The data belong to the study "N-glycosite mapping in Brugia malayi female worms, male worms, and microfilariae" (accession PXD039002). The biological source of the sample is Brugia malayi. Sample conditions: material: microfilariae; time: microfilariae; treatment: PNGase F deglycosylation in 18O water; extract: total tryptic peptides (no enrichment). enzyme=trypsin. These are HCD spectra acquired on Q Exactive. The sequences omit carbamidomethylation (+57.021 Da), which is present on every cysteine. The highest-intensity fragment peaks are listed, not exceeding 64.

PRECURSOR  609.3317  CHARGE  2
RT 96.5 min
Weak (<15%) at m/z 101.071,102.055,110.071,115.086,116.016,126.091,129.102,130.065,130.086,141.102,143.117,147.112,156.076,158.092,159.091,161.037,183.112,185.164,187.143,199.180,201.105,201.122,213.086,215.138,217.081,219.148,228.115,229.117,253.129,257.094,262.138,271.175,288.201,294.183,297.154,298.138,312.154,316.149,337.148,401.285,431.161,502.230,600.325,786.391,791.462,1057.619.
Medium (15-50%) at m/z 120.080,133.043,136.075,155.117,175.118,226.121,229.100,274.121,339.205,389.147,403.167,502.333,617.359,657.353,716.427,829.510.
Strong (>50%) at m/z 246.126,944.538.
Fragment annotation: {"133.043": "a1", "158.092": "y1-NH3", "175.118": "y1", "187.143": "internal-TL-CO", "201.122": "internal-LD-CO", "215.138": "internal-TL", "217.081": "internal-DT", "229.117": "internal-LD", "246.126": "a2", "271.175": "y2-NH3", "274.121": "b2", "288.201": "y2", "298.138": "internal-VDT-H2O", "316.149": "internal-VDT", "389.147": "b3", "401.285": "y3", "502.230": "b4", "502.333": "y4", "600.325": "parent-H2O^2+", "617.359": "y5", "716.427": "y6", "829.510": "y7", "944.538": "y8", "1057.619": "y9"}
Leading candidate: CLDLVDTLIR
Probability: 0.99
Also possible: -
Modified residues: only the fixed ones; Cleavages seen: 9 of 9; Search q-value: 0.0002; Organism: Brugia malayi; Measured neutral mass: 1216.649 Da; Order taken from the database: none